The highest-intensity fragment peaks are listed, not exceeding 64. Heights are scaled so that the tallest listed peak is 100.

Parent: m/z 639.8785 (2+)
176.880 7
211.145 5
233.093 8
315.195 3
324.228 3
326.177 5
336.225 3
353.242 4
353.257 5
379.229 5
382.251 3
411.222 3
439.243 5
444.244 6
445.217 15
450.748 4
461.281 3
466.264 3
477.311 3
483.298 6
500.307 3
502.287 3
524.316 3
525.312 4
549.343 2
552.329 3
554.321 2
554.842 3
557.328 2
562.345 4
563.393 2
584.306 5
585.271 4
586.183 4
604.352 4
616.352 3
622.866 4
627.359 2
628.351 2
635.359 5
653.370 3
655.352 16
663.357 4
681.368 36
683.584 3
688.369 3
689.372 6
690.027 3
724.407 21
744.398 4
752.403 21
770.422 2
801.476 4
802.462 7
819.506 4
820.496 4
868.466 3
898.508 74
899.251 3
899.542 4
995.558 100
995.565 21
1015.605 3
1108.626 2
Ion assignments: 444.244 y4 | 688.369 y6 +LM | 898.508 y8 +PI | 995.558 y9 +P | 324.228 int(ILP) | 584.306 int(PILME) | 655.352 int(PILMEA)
Sequence: GILPPILMEAPK 90%
Mods: none
Calculated mass: 1277.7417 Da
From protein: Probable mitochondrial 2-oxodicarboxylate carrier (SPAC328.09, Q9P3T7)
Residues: 67-78
Protein's organism: Schizosaccharomyces pombe
Neutral mass: 1277.742 Da

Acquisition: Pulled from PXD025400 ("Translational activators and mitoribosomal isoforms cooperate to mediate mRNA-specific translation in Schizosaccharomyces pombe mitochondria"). Sample source (organism): Schizosaccharomyces pombe 927. Experimental condition: material: mitochondria; extract: anti-cMyc immunoprecipitate. enzyme=trypsin. The experiment used timsTOF Pro as its mass spectrometer.